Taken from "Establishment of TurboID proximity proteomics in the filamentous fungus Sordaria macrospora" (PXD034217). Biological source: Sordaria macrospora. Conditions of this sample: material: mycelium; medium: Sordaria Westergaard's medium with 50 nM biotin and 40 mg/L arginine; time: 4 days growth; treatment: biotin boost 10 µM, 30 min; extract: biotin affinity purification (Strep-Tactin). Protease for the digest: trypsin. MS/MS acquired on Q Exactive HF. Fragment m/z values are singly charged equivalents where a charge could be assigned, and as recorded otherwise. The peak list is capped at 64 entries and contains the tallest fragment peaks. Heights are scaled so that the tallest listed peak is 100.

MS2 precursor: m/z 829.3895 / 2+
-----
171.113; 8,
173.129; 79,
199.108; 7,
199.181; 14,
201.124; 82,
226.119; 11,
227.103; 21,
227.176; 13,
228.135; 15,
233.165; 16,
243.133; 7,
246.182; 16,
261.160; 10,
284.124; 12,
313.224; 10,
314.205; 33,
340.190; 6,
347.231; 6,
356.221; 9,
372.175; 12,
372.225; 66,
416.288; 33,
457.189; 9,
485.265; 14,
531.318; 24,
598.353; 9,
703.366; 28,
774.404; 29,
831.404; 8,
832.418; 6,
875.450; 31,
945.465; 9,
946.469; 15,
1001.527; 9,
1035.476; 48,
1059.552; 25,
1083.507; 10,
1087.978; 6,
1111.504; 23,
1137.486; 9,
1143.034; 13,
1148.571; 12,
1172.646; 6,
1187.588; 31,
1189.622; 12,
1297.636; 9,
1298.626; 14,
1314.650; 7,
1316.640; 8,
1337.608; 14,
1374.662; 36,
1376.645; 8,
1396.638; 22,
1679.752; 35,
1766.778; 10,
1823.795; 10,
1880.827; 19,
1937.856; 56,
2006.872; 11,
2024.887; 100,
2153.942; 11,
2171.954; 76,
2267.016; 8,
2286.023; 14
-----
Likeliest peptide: PGEPEIC(cam)TAGDDGLVK
Reliability: 0.99
Modified residues: carbamidomethylation on C7; Formula: C69H112N18O27S; Precursor error: -1.2 ppm; Share of listed intensity explained: 21%; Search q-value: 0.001; Organism: Sordaria macrospora; Peptide ends: one end was not made by the enzyme; Stretches of unproven order: P1-E3, P4-E5, G10-D11, G13-L14, V15-K16
Assigned peaks: 246.182 y2; 416.288 y4; 531.318 y5; 703.366 y7; 774.404 y8; 875.450 y9; 1035.476 y10; 1148.571 y11; 1374.662 y13; 284.124 b3; 340.190 int PEI